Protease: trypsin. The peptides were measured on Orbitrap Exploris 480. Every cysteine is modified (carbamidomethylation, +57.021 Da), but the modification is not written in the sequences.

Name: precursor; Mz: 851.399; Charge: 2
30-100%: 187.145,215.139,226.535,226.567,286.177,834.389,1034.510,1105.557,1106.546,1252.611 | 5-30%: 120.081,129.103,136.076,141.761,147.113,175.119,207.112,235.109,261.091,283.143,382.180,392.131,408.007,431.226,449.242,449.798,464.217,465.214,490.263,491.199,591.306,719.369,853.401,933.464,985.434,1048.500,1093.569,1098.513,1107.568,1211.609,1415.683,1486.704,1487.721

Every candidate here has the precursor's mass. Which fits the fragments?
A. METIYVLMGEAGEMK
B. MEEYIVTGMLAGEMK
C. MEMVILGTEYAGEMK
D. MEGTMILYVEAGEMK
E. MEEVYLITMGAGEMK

Option C, MEMVILGTEYAGEMK. The number of matched b and y ions is 3 for A, 3 for B, 7 for C, 4 for D and 3 for E.

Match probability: 0.99
Annotation:
129.103,y(1)-H2O+
136.076,Y immonium
147.113,y(1)+
261.091,b(2)+
392.131,b(3)+
464.217,y(4)+
491.199,b(4)+
985.434,y(9)+
1098.513,y(10)+